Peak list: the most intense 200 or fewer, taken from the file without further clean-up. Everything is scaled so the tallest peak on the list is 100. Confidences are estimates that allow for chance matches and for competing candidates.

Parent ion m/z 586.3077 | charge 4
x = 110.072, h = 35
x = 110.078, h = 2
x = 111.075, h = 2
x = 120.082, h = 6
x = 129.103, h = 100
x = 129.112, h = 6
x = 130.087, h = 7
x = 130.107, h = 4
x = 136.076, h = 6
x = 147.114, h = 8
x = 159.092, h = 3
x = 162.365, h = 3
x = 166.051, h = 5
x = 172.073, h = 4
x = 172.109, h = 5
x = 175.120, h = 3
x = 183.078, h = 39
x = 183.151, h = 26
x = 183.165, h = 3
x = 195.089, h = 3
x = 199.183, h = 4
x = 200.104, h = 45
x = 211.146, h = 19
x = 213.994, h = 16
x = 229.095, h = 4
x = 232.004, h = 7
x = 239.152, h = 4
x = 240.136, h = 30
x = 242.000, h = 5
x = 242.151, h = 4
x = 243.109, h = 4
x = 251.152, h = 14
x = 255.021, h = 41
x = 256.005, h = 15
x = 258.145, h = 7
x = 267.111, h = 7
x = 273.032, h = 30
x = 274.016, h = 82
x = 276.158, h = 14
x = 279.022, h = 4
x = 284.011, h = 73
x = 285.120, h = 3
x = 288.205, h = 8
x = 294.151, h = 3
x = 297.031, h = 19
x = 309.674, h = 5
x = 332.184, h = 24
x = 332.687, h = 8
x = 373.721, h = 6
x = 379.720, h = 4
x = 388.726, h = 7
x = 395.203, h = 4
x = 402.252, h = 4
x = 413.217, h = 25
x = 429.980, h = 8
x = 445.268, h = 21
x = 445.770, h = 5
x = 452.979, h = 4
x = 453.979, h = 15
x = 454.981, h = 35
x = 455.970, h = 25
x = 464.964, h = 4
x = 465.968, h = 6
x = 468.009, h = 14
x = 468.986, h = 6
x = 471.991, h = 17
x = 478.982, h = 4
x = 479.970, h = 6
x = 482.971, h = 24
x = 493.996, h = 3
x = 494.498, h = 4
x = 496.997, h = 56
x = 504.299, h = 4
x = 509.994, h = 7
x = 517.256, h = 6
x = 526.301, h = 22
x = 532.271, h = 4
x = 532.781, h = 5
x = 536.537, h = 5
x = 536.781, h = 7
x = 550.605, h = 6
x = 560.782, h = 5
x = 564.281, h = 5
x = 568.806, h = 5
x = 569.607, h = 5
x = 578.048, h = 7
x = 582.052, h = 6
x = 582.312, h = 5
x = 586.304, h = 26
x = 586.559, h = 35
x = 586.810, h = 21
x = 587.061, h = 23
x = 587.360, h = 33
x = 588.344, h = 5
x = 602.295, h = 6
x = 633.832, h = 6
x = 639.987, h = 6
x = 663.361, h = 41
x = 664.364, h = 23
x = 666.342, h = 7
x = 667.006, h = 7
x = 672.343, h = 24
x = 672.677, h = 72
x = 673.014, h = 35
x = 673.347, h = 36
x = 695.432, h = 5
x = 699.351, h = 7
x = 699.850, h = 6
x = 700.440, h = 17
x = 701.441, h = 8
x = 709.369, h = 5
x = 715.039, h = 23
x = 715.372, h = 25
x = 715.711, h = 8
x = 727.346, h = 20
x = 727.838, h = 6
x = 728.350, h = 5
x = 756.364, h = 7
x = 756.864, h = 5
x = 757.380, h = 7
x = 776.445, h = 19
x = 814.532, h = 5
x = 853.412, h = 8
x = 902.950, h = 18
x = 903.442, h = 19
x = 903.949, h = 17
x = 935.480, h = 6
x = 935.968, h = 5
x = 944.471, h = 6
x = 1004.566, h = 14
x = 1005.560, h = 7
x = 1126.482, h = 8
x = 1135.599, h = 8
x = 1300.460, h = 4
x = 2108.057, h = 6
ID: AQKPLVGHNMMMDLLHLHEK
Estimated confidence: 0.99
Calculated mass: 2341.1857 Da
Precursor mass error: +6.8 ppm
Species: Homo sapiens
Neutral mass: 2341.202 Da
Residues the ladder does not order: A1-Q2, G7-H8
Peak identities: 147.114 y1, 276.158 y2, 413.217 y3, 526.301 y4, 663.361 y5, 332.184 y5++, 776.445 y6, 388.726 y6++, 445.268 y7++, 1004.566 y8, 1135.599 y9, 633.832 y10++, 699.351 y11++, 756.364 y12++, 853.412 y14++, 902.950 y15++, 602.295 y15+++, 639.987 y16+++, 672.343 y17+++, 715.039 y18+++, 536.537 y18++++, 200.104 b2, 727.346 b13++, 129.103 y1-H2O, 130.087 y1-NH3, 258.145 y2-H2O, 395.203 y3-H2O, 379.720 y6-H2O++, 183.078 b2-NH3, 172.109 a2, 582.052 precursor-NH3++++, 586.304 precursor++++, 504.299 int. PLVGH, 517.256 int. HLHE, 110.072 immonium H, 111.075 immonium H iso1, 130.107 y1-H2O iso1, 332.687 y5++ iso1, 445.770 y7++ iso1, 586.559 precursor++++ iso1, 586.810 precursor++++ iso2, 587.061 precursor++++ iso3, 664.364 y5 iso1, 699.850 y11++ iso1, 715.372 y18+++ iso1, 715.711 y18+++ iso2, 756.864 y12++ iso1

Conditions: Organism of origin: Homo sapiens. The peptides result from digestion with trypsin. Note that fragmentation was by HCD.